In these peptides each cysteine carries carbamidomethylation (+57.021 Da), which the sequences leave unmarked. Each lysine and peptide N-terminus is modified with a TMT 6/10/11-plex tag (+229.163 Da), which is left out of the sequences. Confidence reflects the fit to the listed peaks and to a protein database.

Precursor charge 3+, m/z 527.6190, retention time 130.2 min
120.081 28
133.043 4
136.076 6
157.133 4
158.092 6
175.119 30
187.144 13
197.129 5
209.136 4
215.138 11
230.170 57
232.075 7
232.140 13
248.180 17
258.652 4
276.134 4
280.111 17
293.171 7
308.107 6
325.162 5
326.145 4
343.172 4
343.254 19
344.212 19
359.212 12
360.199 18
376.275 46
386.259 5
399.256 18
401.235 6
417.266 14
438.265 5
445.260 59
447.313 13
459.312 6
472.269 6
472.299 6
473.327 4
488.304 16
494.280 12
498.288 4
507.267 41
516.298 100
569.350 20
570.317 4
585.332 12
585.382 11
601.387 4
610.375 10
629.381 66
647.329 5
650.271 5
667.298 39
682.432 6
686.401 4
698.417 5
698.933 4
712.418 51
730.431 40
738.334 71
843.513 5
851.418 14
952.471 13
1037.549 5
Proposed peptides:
  NTALTLACFQGR [99%]
PTMs: only the fixed ones
Formula: C65[13C]4H114N19[15N]O20S
Calculated mass: 1579.8344 Da
Error: +0.5 ppm
Intensity explained: 73%
Backbone bonds with an ion: 11 of 11
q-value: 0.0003
Neutral mass: 1579.835 Da
Residues whose order the peaks leave open: none
Peak assignments:
516.298: b3
738.334: y6
629.381: b4
445.260: b2
230.170: intact tag
712.418: b5-H2O
507.267: y4
730.431: b5
667.298: y5
175.119: y1
120.081: imm. F
344.212: b1
360.199: y3
280.111: CF-CO internal
488.304: a3
851.418: y7
417.266: a2
187.144: LT-CO internal
232.140: y2
952.471: y8
215.138: LT internal
232.075: AC internal
158.092: y1-NH3
308.107: CF internal
650.271: y5-NH3
843.513: b6
197.129: LT-H2O internal
601.387: a4
343.172: y3-NH3
133.043: imm. C(cam)
276.134: FQ internal
498.288: b3-H2O

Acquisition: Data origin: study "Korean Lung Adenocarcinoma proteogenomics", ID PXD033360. In terms of species, the sample is from Homo sapiens. Recorded for this sample: material: lung tissue; clinical group: never-smoker lung adenocarcinoma without EGFR or ALK alteration; extract: tryptic peptides, high-pH reversed-phase fraction, global proteome; fraction: 12. Enzyme: trypsin. Which instrument and fragmentation? Q Exactive and HCD.